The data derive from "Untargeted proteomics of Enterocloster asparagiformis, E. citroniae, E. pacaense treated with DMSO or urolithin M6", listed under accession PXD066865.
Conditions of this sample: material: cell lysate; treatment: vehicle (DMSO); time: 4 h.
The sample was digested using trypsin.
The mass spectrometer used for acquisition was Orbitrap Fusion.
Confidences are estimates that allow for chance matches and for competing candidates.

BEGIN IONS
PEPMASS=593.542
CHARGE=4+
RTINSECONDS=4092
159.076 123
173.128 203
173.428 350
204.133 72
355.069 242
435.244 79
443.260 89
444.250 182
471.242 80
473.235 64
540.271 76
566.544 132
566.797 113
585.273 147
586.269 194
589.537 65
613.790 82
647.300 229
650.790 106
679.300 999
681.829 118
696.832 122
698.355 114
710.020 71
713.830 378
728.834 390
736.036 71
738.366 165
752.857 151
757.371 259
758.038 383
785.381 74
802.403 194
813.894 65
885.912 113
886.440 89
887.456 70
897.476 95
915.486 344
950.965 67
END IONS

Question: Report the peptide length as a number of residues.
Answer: Residues: 23.

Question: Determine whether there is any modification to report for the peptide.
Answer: Yes, it bears oxidation on M20.

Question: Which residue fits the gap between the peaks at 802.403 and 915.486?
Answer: The gap comes to 113.083. The residue that fits is leucine or isoleucine (L/I), residue mass 113.084.

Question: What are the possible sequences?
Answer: TGSNLKGSGLVGEDDDKLYM(ox)AGK
How sure: 99%

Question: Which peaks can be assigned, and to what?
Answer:
ion	m/z
b2+	159.076
y2+	204.133
int. SNLK	443.260
y8++	471.242
b5+	473.235
y5+	585.273
y10++	586.269
y12-CH4SO++	647.300
y11++	650.790
y12++	679.300
y13-CH4SO++	696.832
y6+	698.355
y13++	728.834
y21+++	738.366
y22+++	757.371
y14++	785.381
b9+	802.403
y15++	813.894
y17++	885.912
b10-H2O+	897.476
b10+	915.486